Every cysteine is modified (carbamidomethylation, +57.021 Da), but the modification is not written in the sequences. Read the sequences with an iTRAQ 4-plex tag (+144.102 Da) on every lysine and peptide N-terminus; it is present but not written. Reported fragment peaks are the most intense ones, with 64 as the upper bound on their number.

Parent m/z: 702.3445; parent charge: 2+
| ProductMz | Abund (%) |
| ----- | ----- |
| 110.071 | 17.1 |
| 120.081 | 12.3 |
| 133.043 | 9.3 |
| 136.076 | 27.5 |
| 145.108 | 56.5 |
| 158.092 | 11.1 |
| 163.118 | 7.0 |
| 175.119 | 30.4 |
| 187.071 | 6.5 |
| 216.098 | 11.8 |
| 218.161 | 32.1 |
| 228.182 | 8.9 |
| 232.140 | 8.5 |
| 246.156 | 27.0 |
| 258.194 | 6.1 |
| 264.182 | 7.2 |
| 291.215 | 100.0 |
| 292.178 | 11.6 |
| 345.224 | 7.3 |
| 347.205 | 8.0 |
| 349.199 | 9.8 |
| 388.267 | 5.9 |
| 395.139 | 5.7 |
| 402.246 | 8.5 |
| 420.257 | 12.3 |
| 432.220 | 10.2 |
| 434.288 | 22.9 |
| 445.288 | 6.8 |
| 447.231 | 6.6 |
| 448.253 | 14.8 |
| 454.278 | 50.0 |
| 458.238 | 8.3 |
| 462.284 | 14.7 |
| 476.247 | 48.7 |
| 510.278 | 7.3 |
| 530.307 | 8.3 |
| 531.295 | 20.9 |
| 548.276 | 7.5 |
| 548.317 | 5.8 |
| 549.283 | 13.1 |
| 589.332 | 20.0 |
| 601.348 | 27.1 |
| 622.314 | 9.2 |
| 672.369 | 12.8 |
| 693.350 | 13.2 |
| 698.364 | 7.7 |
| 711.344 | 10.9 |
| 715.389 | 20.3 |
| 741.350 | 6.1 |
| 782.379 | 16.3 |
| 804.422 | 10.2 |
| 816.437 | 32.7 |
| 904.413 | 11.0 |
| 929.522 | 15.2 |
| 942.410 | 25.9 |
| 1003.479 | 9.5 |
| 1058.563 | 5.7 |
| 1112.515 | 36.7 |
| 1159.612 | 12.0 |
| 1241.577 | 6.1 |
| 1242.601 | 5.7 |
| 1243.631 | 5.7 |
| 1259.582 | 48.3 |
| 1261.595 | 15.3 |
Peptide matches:
  FGLCAYTSQGR (almost certain)
PTMs: only the fixed ones
Elemental formula: C58[13C]3H94N17[15N]O18S
Matched intensity: 33%
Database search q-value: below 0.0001
Protein: Valine--tRNA ligase (Vars1, Q9Z1Q9)
Species: Mus musculus
Labelled peaks: 175.119 y1; 232.140 y2; 447.231 y4; 548.276 y5; 711.344 y6; 782.379 y7; 942.410 y8; 1112.515 y10; 292.178 b1; 349.199 b2; 462.284 b3; 622.314 b4; 693.350 b5; 158.092 y1-NH3; 264.182 a1; 434.288 a3; 395.139 internal CAY; 120.081 Imm-F; 133.043 Imm-C(cam); 136.076 Imm-Y; 145.108 intact tag

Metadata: The sample derives from Mus musculus. Conditions of this sample: material: sperm; itraq mix: Cmtm4 knockout and wild type. The proteins had been digested by trypsin. Analysis was carried out on Q Exactive.